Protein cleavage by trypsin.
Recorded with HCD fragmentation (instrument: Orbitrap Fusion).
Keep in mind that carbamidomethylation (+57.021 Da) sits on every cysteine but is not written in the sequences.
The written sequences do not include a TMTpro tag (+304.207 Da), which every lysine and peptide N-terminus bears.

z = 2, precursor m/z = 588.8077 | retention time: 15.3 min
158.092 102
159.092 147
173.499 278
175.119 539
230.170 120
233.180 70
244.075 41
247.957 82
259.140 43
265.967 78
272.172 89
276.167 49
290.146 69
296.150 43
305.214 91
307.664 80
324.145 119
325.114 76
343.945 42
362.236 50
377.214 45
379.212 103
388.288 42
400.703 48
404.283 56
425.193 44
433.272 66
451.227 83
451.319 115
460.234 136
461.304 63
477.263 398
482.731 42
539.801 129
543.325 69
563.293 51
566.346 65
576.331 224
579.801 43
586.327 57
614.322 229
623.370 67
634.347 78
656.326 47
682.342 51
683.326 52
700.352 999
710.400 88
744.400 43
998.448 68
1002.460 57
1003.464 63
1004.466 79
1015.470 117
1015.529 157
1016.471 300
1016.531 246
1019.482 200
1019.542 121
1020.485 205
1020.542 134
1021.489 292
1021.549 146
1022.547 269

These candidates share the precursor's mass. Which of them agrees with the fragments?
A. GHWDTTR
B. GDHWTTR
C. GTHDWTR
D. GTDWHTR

B. The number of matched b and y ions is 6 for A, 10 for B, 4 for C and 4 for D.

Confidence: 98%
Annotation:
175.119	y1
276.167	y2
377.214	y3
563.293	y4
700.352	y5
362.236	b1
477.263	b2
614.322	b3
400.703	b4 2+
451.227	b5 2+
158.092	y1-NH3
259.140	y2-NH3
682.342	y5-H2O
683.326	y5-NH3
586.327	a3
579.801	prec-H2O 2+
425.193	internal-HWT
159.092	immonium W
305.214	whole tag